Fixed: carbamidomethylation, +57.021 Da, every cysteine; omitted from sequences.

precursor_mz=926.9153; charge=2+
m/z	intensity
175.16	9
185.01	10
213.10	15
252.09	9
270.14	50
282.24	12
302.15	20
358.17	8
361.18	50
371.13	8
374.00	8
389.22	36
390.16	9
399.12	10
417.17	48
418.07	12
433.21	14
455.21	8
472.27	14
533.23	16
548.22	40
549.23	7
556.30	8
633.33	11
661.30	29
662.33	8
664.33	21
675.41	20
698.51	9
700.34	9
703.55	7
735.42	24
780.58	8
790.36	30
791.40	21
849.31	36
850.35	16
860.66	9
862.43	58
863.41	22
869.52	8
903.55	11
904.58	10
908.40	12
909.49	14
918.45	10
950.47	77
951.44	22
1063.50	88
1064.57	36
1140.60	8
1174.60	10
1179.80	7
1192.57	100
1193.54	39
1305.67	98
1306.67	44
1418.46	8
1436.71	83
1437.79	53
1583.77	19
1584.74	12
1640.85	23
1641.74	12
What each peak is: y11 = 1192.57; y12 = 1305.67; y10 = 1063.50; y13 = 1436.71; y9 = 950.47; y13 isotope = 1437.79; y3 = 361.18; b3 = 270.14; b4 = 417.17; y12 isotope = 1306.67; b5 = 548.22; y11 isotope = 1193.54; a4 = 389.22; y10 isotope = 1064.57; y8 = 849.31; b7 = 790.36; b6 = 661.30; y7 = 735.42; y15 = 1640.85; y9 isotope = 951.44; y6 = 664.33; y14 = 1583.77; y5 = 533.23; y8 isotope = 850.35; b2 = 213.10; y14 isotope = 1584.74; y15 isotope = 1641.74; b4 isotope = 418.07; b8 = 903.55; a6 = 633.33; y11-H2O = 1174.60; a2 = 185.01; b4-H2O = 399.12; y1 = 175.16; b3-H2O = 252.09; y16-H2O++ = 860.66; b6 isotope = 662.33; y16++ = 869.52; b5 isotope = 549.23
Proposed sequence: DPGFMLEITNAMGDGER 99%
Elemental formula: C77H121N21O28S2
Precursor error: +1.6 ppm
Bonds covered: 14 of 16
Measured neutral mass: 1851.816 Da
Residues whose order the peaks leave open: G13-D14, G15-E16

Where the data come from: Cleavage enzyme: trypsin. Instrument used: Orbitrap Fusion Lumos. Fragmentation used: HCD. Fragment tolerance: 0.5 m/z.